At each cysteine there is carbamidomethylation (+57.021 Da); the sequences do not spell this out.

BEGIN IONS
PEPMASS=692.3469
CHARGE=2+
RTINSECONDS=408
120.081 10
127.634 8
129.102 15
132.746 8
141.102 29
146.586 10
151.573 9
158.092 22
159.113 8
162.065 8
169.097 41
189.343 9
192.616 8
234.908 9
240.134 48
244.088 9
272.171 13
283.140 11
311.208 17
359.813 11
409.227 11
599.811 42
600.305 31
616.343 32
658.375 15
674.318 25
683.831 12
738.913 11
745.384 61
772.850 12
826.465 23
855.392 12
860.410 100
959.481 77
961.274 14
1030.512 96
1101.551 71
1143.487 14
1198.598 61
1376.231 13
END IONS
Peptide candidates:
#1 NAPAAVDEGSISPR (0.99)
Mods: none; Monoisotopic mass: 1382.6790 Da; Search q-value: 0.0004; Precursor neutral mass: 1382.679 Da; Residues the ladder does not order: N1-A2, G9-S12, P13-R14
What each peak is:
| m/z | ion |
|---|---|
| 141.102 | int(AP-CO) |
| 158.092 | a2+ |
| 169.097 | int(AP) |
| 240.134 | int(APA) |
| 272.171 | y2+ |
| 283.140 | b3+ |
| 599.811 | y12++ |
| 616.343 | y6+ |
| 683.831 | precursor-NH3++ |
| 745.384 | y7+ |
| 860.410 | y8+ |
| 959.481 | y9+ |
| 1030.512 | y10+ |
| 1101.551 | y11+ |
| 1198.598 | y12+ |

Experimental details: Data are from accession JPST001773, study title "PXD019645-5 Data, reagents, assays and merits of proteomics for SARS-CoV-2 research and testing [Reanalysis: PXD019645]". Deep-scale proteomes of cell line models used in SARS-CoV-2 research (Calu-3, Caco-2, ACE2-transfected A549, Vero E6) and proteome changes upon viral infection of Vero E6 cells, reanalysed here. Proteins were subjected to digestion with trypsin. Run on Orbitrap Fusion Lumos.